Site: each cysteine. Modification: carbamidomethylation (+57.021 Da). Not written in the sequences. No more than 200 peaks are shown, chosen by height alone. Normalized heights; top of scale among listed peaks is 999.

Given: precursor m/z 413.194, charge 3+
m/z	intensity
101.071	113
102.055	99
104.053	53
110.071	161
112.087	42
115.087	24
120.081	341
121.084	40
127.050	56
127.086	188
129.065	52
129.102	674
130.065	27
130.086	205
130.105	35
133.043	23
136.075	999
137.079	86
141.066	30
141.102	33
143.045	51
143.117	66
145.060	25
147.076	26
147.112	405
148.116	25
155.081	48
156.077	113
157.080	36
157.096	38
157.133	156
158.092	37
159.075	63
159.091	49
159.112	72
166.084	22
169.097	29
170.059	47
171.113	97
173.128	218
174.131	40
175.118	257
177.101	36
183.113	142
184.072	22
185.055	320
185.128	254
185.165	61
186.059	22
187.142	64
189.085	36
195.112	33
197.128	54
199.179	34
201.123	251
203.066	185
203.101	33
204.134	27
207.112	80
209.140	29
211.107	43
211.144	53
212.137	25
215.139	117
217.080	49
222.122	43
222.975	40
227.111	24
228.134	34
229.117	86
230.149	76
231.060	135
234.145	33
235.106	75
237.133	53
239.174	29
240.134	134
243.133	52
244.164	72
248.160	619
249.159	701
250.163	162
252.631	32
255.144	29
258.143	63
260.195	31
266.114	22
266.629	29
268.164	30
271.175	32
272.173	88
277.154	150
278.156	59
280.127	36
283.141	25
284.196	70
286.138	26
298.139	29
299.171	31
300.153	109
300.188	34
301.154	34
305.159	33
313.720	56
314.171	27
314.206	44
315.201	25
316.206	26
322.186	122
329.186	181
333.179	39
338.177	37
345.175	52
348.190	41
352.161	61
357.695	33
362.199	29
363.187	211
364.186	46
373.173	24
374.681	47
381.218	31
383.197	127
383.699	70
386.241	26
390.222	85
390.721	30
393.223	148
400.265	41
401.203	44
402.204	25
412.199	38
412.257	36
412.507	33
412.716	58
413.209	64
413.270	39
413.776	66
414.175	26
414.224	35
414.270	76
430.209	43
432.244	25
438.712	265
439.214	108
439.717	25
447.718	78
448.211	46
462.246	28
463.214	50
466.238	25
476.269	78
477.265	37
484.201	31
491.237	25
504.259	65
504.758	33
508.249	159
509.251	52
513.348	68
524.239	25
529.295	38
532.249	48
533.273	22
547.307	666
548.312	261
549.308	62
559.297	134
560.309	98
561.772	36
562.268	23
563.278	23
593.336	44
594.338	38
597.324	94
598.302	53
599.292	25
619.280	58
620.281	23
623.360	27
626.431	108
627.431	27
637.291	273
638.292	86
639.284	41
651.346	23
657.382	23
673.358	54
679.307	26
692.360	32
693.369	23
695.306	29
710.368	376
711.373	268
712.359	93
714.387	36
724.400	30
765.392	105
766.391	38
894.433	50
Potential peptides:
1) DDIEKEDAFR	confident, 99%
Mods: none; Molecular formula: C52H80N14O21; Explained intensity: 18%; Bonds covered: 9 of 9; Observed mass: 1236.560 Da
Labelled peaks: imm E 102.055; imm R-NH3 112.087; imm F 120.081; imm F iso1 121.084; y1-NH3 158.092; y1 175.118; a2 203.066; b2 231.060; y2-NH3 305.159; y2 322.186; y6-NH3^2 374.681; y6^2 383.197; y6^2 iso1 383.699; y3 393.223; y7-H2O^2 438.712; y7-H2O^2 iso1 439.214; y7-H2O^2 iso2 439.717; y7^2 447.718; y8^2 504.259; y8^2 iso1 504.758; y4 508.249; y4 iso1 509.251; y9^2 561.772; y5-H2O 619.280; y5-H2O iso1 620.281; y5 637.291; y5 iso1 638.292; y6 765.392; y6 iso1 766.391; y7 894.433

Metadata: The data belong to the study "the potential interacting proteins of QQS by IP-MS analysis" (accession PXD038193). Organism(s): Arabidopsis thaliana. Sample conditions: material: anthers; time: flower stage 12-15; genotype: QQS overexpression (35S:QQS-Flag); extract: anti-FLAG immunoprecipitation. Cleaved with trypsin. Fragment spectra were generated by HCD and measured on LTQ.